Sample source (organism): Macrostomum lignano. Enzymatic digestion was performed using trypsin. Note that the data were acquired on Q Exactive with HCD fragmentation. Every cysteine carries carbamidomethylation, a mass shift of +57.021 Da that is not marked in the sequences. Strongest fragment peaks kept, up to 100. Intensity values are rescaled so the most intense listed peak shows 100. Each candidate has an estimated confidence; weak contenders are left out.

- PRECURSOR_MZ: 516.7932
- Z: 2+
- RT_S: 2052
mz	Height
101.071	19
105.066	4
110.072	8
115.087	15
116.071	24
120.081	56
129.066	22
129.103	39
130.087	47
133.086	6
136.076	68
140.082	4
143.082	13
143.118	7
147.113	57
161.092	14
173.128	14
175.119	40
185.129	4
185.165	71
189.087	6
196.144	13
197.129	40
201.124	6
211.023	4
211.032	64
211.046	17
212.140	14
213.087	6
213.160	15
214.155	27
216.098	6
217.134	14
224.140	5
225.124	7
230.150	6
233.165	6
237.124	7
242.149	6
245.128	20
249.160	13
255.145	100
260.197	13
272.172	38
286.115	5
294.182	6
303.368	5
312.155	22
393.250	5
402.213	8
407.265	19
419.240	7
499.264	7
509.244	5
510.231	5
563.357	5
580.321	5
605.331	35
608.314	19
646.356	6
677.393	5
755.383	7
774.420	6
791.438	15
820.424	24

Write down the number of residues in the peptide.
Number of residues: 9.

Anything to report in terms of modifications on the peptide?
No, there is none to report.

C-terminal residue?
Lysine (K).

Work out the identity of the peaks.
147.113 is y1 | 260.197 is y2 | 407.265 is y3 | 563.357 is y5 | 677.393 is y6 | 791.438 is y7 | 242.149 is b2 | 129.103 is y1-H2O | 130.087 is y1-NH3 | 774.420 is y7-NH3 | 224.140 is b2-H2O | 225.124 is b2-NH3 | 509.244 is b5-H2O | 510.231 is b5-NH3 | 608.314 is b6-H2O | 755.383 is b7-H2O | 101.071 is a1 | 214.155 is a2 | 286.115 is internal-NNG | 120.081 is imm(F)

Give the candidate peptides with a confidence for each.
QINNGVFLK (high)

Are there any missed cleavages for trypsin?
No.

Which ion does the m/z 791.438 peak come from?
m/z 791.438 is y7: the last 7 residues (NNGVFLK), charge 1+.